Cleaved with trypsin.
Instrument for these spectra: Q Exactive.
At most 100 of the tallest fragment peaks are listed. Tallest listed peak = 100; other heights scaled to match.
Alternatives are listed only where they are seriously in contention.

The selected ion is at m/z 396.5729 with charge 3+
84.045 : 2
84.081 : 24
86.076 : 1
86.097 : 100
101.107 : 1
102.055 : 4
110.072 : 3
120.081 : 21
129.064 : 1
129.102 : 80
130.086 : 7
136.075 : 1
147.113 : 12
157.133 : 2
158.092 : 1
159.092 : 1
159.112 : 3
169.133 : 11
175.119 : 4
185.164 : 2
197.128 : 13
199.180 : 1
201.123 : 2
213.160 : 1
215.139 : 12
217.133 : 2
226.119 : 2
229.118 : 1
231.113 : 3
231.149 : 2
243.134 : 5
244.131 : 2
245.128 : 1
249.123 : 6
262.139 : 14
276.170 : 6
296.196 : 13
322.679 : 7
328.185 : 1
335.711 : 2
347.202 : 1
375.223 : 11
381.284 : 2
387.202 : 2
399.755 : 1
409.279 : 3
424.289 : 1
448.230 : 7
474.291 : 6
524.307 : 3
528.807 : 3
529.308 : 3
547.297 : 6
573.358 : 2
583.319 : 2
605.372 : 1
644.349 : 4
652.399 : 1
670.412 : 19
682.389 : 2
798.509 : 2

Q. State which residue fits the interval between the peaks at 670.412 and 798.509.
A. Observed difference: 128.097. Matching residue: lysine (K). Residue mass: 128.095.

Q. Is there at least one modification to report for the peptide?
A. No, there is none to report.

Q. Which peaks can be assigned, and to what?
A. {"147.113": "y1", "262.139": "y2", "375.223": "y3", "474.291": "y4", "573.358": "y5", "670.412": "y6", "335.711": "y6^2", "798.509": "y7", "399.755": "y7^2", "243.134": "b2", "129.102": "y1-H2O", "130.086": "y1-NH3", "244.131": "y2-H2O", "652.399": "y6-H2O", "528.807": "y9-H2O^2", "215.139": "a2", "169.133": "int PV-CO", "185.164": "int VI-CO", "197.128": "int PV", "201.123": "int ID-CO", "213.160": "int VI", "229.118": "int ID", "276.170": "int FK", "296.196": "int PVV", "328.185": "int VID", "409.279": "int PVVI", "424.289": "int KPVV", "524.307": "int PVVID", "84.045": "imm. E-H2O", "84.081": "imm. K-NH3", "86.097": "imm. L/I", "101.107": "imm. K", "102.055": "imm. E", "120.081": "imm. F", "529.308": "y9-H2O^2+i"}

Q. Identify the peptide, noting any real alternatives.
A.
#1 IEFKPVVIDK 0.99

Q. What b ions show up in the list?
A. b2.

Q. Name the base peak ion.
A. At m/z 86.097: imm. L/I, corresponding to the immonium ion of leucine or isoleucine.

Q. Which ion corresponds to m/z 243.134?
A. m/z 243.134 corresponds to b2, i.e. the first 2 residues (IE), charge 1+.